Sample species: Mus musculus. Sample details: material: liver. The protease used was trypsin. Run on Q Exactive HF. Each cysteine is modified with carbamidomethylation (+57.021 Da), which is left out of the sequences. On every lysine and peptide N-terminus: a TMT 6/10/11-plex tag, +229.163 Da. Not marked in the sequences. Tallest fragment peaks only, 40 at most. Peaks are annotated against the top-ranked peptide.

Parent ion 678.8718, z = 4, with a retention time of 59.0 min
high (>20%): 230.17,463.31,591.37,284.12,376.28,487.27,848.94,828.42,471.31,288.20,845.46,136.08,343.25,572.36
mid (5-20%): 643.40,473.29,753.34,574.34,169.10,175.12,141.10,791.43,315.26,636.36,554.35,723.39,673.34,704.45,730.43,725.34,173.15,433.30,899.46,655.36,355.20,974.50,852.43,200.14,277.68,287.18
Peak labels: 376.28 y1 +K | 463.31 y2 +S | 591.37 y3 +Q | 704.45 y4 +I | 343.25 b1 +L | 471.31 b2 +Q | 572.36 b3 +T | 643.40 b4 +A | 730.43 b5 +S | 845.46 b6 +D | 974.50 b7 +E | 791.43 b10^2 +SYK | 848.94 b11^2 +D | 574.34 y3-NH3 | 287.18 y3-H2O^2 | 554.35 b3-H2O | 315.26 a1 | 473.29 int(KD) | 636.36 int(YKD) | 723.39 int(SYKD) | 136.08 imm(Y) | 230.17 intact tag
Matches:
#1 LQTASDESYKDPTNIQSK - 99%
Formula: C109[13C]12H197N26[15N]3O40
Monoisotopic mass: 2711.4586 Da
Error: -0.2 ppm
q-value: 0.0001
Protein: Spectrin alpha chain, non-erythrocytic 1 (Sptan1, P16546)
Observed mass: 2711.458 Da
Residues whose order the peaks leave open: S8-K10, P12-N14